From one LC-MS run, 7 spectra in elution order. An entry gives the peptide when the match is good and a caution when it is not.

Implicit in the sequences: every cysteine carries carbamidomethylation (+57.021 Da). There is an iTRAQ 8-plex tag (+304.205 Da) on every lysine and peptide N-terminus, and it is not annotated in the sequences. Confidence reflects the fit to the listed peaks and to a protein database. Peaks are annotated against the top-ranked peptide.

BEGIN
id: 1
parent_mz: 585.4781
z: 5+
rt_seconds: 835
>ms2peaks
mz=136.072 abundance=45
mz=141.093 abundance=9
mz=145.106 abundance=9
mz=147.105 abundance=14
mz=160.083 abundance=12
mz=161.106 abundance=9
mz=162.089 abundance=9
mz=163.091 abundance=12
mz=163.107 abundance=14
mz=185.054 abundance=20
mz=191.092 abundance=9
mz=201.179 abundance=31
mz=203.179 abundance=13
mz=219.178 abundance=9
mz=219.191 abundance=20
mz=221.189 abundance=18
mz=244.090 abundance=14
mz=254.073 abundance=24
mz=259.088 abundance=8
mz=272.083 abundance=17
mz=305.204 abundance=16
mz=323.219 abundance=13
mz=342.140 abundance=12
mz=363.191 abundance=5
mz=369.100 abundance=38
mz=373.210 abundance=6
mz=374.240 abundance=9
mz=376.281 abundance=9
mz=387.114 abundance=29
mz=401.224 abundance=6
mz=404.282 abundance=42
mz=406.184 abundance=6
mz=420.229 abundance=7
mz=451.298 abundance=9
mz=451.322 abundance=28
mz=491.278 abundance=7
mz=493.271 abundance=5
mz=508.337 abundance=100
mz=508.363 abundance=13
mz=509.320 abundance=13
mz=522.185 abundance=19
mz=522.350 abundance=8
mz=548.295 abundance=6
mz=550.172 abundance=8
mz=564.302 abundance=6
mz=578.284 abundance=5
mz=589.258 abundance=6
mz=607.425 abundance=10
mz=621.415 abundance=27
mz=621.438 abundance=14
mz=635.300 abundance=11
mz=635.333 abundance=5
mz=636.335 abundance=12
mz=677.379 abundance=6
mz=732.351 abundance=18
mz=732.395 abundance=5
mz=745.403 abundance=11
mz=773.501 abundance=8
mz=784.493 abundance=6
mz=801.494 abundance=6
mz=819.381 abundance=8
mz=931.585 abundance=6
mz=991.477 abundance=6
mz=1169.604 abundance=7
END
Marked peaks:
363.191	y3
578.284	y5
635.300	y6
732.351	y7
819.381	y8
404.282	b1
745.403	b4
589.258	y12-H2O++
376.281	a1
Assignment: VPDEVSQN[Deamidated]GAPSNQGFGDSPGSQSTR (45%); else VPDEVSQNGAPSN[Deamidated]QGFGDSPGSQSTR (5%)

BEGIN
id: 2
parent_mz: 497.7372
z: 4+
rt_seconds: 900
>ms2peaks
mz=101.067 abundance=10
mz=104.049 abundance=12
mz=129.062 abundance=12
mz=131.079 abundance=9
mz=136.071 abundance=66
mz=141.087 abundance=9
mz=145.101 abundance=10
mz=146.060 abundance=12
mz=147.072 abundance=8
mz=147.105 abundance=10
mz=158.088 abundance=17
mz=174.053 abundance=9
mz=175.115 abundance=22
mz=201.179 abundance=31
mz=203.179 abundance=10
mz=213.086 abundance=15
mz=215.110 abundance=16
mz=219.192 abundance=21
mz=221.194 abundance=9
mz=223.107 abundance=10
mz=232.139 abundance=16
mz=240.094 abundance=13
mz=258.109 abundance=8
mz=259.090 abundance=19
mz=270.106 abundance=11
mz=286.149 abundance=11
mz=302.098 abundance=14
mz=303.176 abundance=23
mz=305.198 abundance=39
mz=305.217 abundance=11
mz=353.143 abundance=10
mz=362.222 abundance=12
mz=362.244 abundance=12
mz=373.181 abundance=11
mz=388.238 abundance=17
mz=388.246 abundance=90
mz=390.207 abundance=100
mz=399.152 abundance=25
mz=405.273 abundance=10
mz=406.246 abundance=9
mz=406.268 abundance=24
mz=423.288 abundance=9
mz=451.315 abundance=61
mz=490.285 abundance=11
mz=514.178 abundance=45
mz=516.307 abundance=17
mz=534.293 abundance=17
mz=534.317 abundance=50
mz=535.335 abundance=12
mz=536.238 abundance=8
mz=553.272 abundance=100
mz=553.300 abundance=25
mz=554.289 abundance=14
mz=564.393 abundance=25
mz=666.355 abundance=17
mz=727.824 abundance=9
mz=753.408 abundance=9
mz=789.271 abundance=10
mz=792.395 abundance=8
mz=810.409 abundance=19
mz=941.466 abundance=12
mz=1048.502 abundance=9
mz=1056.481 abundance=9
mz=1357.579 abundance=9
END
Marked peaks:
232.139	y2
303.176	y3
390.207	y4
553.272	y5
666.355	y6
810.409	y8
941.466	y9
1056.481	y10
1357.579	y13
727.824	y14++
406.268	b1
534.317	b2
215.110	y2-NH3
286.149	y3-NH3
373.181	y4-NH3
536.238	y5-NH3
792.395	y8-H2O
516.307	b2-H2O
270.106	int(PN[Deamidated]G)
302.098	int(N[Deamidated]GE)
399.152	int(PN[Deamidated]GE)
514.178	int(PN[Deamidated]GED)
Assignment: TQPN[Deamidated]GEDMGSLYSAGR (85%); else TQPNGEDMGSLYSAGR isolated at M+1 (5%)
Deamidation and a 13C precursor both add about 1 Da.
Monoisotopic mass: 1986.9260 Da

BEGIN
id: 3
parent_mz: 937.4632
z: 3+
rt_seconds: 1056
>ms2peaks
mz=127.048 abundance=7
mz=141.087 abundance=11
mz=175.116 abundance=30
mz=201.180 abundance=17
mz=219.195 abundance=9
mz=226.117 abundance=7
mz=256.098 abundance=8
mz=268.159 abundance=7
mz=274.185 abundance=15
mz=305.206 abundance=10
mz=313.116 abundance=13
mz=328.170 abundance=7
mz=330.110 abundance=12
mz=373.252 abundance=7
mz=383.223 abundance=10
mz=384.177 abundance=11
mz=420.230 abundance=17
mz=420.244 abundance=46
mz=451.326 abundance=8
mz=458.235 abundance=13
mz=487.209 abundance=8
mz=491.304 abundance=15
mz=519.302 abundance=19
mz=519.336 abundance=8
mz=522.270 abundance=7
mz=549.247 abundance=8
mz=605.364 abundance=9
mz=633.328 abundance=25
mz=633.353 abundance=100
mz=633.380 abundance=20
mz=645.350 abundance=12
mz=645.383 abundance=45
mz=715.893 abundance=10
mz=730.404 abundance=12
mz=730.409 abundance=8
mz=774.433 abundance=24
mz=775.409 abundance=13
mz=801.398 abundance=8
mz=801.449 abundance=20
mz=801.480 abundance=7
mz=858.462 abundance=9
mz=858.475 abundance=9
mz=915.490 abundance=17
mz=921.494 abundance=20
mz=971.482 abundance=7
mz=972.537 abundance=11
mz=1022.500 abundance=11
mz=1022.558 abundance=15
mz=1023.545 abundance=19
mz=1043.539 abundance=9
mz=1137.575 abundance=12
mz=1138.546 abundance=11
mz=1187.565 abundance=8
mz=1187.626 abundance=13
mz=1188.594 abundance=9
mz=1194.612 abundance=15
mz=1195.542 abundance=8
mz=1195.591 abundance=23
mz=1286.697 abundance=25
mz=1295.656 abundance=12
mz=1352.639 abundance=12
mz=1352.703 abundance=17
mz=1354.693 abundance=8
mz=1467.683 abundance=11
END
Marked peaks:
175.116	y1
274.185	y2
373.252	y3
921.494	y8
1137.575	y10
1352.639	y13
1467.683	y14
420.244	b1
519.302	b2
633.353	b3
730.404	b4
801.449	b5
858.462	b6
915.490	b7
1043.539	b9
1187.565	y26-NH3++
491.304	a2
605.364	a3
226.117	int(PAG)
Assignment: DVNPAGGGASGVGN[Deamidated]GTGDTFEGSQVVR (85%); else DVNPAGGGASGVGNGTGDTFEGSQVVR isolated at M+1 (10%)
Monoisotopic mass: 2809.3421 Da

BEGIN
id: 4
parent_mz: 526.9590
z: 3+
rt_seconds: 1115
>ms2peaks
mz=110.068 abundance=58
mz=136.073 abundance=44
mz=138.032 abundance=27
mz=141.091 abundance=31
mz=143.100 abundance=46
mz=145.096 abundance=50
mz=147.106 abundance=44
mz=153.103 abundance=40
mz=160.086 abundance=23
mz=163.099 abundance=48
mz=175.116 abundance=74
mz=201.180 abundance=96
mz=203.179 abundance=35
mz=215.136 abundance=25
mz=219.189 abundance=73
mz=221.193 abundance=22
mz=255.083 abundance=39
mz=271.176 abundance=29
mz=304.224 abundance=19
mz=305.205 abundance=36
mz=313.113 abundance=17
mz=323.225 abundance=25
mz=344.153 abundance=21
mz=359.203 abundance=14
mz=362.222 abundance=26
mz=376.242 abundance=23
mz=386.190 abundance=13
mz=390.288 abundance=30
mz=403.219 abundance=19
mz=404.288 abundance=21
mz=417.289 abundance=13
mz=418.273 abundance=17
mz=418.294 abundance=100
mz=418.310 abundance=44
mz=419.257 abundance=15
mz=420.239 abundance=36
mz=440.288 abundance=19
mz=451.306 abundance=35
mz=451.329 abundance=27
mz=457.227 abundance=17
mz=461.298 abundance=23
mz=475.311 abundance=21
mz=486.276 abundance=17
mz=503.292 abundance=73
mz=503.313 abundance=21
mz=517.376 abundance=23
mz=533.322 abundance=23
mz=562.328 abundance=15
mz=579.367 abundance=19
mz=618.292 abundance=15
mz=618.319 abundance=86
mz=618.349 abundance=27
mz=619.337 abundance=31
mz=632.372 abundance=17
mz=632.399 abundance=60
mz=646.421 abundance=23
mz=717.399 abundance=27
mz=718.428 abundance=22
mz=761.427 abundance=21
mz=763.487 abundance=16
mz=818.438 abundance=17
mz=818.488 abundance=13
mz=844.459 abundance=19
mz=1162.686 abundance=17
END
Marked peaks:
175.116	y1
503.292	y4
618.319	y5
717.399	y6
359.203	y6++
818.438	y7
418.294	b1
632.399	b3
761.427	b4
271.176	y2-NH3
486.276	y4-NH3
844.459	b5-H2O
Assignment: LVDETVN[Deamidated]SQLR (99%)
Monoisotopic mass: 1577.8568 Da | Protein's organism: Arachis hypogaea

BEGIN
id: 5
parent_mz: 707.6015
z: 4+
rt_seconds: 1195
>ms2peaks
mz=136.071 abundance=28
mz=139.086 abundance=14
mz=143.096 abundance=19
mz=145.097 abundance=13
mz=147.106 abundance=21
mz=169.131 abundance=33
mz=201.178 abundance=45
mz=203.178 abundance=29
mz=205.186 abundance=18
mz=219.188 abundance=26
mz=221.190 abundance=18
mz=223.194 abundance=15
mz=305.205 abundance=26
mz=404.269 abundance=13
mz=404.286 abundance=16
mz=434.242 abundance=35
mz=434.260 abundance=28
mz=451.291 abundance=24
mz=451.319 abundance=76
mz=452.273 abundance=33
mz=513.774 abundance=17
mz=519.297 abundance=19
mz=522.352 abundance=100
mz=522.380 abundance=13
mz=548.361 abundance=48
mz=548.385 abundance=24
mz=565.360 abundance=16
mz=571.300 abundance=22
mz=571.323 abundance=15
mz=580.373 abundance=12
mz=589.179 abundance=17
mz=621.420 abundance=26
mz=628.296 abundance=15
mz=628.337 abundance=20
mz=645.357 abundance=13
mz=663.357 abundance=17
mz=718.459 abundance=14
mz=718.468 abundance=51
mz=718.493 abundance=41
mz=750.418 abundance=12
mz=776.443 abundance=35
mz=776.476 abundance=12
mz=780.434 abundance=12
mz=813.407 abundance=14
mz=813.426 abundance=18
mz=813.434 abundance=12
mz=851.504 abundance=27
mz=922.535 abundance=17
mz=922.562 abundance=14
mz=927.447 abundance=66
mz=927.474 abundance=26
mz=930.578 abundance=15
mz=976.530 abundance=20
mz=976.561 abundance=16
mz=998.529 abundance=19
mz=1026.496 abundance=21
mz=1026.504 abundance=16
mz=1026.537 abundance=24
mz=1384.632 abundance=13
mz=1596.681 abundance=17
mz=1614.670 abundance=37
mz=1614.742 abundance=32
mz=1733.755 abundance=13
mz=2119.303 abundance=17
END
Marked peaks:
451.319	y1
522.352	y2
621.420	y3
718.468	y4
434.260	b1
571.323	b2
628.337	b3
813.407	b5
927.447	b6
1026.537	b7
513.774	b7++
628.296	b9++
1384.632	b10
1614.670	b12
1596.681	b12-H2O
998.529	a7
Assignment: EHGGQNVNN[Deamidated]EDDFFSNPVAK (60%); else EHGGQNVN[Deamidated]NEDDFFSNPVAK (35%)
These differ only in where the modification sits.

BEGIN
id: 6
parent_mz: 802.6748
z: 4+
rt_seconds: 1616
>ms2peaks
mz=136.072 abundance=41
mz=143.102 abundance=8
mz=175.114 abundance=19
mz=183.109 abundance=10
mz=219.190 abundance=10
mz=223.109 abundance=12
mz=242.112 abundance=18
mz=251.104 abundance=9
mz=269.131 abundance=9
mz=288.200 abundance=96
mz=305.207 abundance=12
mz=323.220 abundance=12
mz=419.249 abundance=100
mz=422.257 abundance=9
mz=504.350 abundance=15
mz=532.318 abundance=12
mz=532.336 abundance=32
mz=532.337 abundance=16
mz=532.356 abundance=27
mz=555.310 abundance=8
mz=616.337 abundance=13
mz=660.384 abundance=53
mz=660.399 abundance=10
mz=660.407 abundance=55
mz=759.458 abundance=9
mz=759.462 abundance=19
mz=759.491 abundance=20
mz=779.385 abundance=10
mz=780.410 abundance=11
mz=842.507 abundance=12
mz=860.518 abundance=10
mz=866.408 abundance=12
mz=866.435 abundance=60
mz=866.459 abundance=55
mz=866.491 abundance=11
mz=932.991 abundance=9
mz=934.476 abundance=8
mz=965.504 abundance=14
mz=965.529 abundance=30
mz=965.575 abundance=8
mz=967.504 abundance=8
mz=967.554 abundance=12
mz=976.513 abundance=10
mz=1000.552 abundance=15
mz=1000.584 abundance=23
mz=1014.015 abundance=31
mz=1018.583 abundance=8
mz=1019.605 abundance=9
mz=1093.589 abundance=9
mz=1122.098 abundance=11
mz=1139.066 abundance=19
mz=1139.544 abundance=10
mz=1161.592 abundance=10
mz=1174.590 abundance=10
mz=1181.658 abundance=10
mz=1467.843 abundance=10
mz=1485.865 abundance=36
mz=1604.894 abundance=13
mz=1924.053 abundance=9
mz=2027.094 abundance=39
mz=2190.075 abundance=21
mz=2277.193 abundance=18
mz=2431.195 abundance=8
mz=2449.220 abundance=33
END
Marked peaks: no assignments
Assignment: unassigned

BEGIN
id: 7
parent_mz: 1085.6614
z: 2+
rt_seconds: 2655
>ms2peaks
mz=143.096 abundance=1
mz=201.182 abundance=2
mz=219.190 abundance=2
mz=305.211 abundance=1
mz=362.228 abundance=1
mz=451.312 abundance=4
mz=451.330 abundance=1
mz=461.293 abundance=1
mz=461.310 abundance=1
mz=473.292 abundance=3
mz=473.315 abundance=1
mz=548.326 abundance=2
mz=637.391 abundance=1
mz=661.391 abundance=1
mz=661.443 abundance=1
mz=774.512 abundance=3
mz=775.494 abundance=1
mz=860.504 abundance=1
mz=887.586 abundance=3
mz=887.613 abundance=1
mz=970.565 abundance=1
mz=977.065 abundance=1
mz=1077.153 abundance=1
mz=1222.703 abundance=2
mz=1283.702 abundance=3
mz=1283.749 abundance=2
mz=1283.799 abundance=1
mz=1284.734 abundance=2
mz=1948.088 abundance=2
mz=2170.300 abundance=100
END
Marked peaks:
451.312	y1
637.391	y3
1283.702	y9
362.228	b1
461.310	b2
548.326	b3
774.512	b5
887.586	b6
1222.703	b9
1077.153	p-NH3++
2170.300	p
305.211	tag ion
Assignment: GVSLLLPTDVVIADK and a sodium ion in place of a proton (+21.982 Da), position not fixed by the fragments (40%)

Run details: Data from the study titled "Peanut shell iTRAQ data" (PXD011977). The biological material was derived from Arachis hypogaea. Digestion protease: trypsin. The instrument was TripleTOF 5600.